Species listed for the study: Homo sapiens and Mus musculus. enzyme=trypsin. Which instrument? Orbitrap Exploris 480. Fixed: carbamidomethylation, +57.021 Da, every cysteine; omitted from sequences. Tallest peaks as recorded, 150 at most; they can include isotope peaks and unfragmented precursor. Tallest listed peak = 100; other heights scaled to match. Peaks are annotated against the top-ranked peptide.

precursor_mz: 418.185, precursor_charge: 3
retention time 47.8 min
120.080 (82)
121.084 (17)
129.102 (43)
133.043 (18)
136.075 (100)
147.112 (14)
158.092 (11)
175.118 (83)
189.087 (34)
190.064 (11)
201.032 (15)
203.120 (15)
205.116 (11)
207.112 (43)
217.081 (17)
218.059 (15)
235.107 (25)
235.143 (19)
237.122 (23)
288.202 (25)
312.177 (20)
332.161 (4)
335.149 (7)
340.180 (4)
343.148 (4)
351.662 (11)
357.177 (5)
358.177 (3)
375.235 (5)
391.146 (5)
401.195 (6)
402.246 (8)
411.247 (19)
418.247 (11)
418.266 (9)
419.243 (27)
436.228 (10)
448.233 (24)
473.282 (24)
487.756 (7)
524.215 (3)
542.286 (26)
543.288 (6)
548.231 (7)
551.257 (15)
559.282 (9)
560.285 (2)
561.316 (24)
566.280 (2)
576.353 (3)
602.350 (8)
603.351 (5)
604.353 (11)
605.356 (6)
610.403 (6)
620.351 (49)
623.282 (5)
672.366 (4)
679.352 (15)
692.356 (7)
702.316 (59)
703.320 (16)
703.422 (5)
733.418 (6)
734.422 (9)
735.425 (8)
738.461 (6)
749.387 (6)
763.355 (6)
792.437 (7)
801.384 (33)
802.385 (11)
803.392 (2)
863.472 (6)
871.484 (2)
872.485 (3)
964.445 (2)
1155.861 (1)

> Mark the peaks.
175.118 = y1; 312.177 = y2; 411.247 = y3; 542.286 = y4; 702.316 = y5; 351.662 = y5^2+; 801.384 = y6; 401.195 = y6^2+; 964.445 = y7; 218.059 = b2; 158.092 = y1-NH3; 343.148 = y5-NH3^2+; 190.064 = a2; 391.146 = internal VCM; 133.043 = C(cam) immonium; 136.075 = Y immonium; 543.288 = y4 isotope; 703.320 = y5 isotope; 802.385 = y6 isotope; 803.392 = y6 2nd isotope

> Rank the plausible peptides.
GCAYVCMVHR - 99%